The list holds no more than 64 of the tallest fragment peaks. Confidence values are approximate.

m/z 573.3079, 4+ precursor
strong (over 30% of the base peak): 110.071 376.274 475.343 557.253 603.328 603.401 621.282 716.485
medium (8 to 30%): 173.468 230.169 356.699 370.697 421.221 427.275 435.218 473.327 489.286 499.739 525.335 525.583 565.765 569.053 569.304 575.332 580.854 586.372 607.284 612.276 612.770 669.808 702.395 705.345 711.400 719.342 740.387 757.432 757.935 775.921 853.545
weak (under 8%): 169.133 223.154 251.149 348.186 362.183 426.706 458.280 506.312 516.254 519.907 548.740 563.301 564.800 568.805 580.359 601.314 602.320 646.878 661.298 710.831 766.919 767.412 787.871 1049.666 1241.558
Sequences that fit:
1. [TMT6plex]-TGTNHEEDQPVHLQVK[TMT6plex] 0.99
Mods: a TMT 6/10/11-plex tag on the N-terminus and a TMT 6/10/11-plex tag on K16; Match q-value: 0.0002; Order not fixed by the main ion series: T1-T3
Peaks accounted for:
ion	m/z
imm(H)	110.071
internal HL-CO	223.154
tag ion	230.169
internal HL	251.149
b_5-NH3²⁺	362.183
b_5²⁺	370.697
y_1	376.274
b_6-NH3²⁺	426.706
y_5²⁺	427.275
b_6²⁺	435.218
y_2	475.343
b_3	489.286
b_7²⁺	499.739
y_7²⁺	525.335
b_12³⁺	525.583
b_8-NH3²⁺	548.740
b_8²⁺	557.253
y_12³⁺	563.301
precursor-H2O⁴⁺	568.805
precursor-NH3⁴⁺	569.053
precursor-NH3⁴⁺+i	569.304
a_4	575.332
y_8-NH3²⁺	580.854
y_3-NH3	586.372
y_13³⁺	601.314
b_4	603.328
y_3	603.401
b_9-H2O²⁺	612.276
b_9-NH3²⁺	612.770
b_9²⁺	621.282
y_9²⁺	646.878
b_10-NH3²⁺	661.298
b_10²⁺	669.808
y_10-H2O²⁺	702.395
b_11-NH3²⁺	710.831
y_10²⁺	711.400
y_4	716.485
b_11²⁺	719.342
b_5	740.387
y_11-H2O²⁺	766.919
y_11-NH3²⁺	767.412
y_11²⁺	775.921
b_12²⁺	787.871
y_5	853.545
y_7	1049.666
b_9	1241.558

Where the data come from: Sampled organism(s): Thermochaetoides thermophila. Recorded for this sample: strain: CGMCC 3.17990; material: mycelium; medium: CCM medium; time: 3 days growth; temperature: 30, 50 and 55 °C mixed in one TMT set; fraction: 9. The enzyme used for digestion was trypsin. Note that the data were acquired on Q Exactive Plus with HCD fragmentation.